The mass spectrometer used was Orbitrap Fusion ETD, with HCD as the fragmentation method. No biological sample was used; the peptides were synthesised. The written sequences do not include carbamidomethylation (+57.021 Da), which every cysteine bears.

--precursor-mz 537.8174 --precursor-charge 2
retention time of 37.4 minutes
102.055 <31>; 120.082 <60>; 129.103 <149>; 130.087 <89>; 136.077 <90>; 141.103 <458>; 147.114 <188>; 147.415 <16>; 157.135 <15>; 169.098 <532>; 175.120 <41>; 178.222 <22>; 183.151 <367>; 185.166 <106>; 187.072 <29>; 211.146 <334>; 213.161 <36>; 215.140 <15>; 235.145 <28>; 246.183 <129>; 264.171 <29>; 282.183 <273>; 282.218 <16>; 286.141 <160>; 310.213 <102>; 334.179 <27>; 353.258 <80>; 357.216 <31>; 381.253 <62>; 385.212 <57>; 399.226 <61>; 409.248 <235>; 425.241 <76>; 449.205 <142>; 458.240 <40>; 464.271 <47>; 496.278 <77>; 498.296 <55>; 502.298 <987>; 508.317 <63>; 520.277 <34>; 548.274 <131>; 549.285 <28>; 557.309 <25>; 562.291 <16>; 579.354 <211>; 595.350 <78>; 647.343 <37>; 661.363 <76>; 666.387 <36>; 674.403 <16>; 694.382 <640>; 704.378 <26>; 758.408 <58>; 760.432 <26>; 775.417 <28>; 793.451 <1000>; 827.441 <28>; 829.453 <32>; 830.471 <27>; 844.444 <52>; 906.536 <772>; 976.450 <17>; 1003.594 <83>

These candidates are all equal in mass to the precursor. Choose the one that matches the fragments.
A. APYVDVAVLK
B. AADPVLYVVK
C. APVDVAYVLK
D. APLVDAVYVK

Candidate D, APLVDAVYVK. Matching the b and y ions to the spectrum gives 5 for A, 7 for B, 5 for C and 16 for D.

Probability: 0.99
Assigned peaks:
* 129.103 = y1-H2O
* 130.087 = y1-NH3
* 136.077 = Imm-Y
* 141.103 = a2
* 147.114 = y1
* 169.098 = b2
* 183.151 = int PL-CO
* 185.166 = int LV-CO
* 187.072 = int DA
* 211.146 = int PL
* 213.161 = int LV
* 246.183 = y2
* 264.171 = b3-H2O
* 282.183 = b3
* 286.141 = int VDA
* 310.213 = int PLV
* 334.179 = int AVY
* 353.258 = a4
* 381.253 = b4
* 385.212 = int VDAV
* 399.226 = int LVDA
* 409.248 = y3
* 425.241 = int PLVD
* 449.205 = int DAVY
* 496.278 = b5
* 502.298 = y9++
* 508.317 = y4
* 579.354 = y5
* 595.350 = int PLVDAV
* 666.387 = b7
* 694.382 = y6
* 793.451 = y7
* 829.453 = b8
* 906.536 = y8
* 1003.594 = y9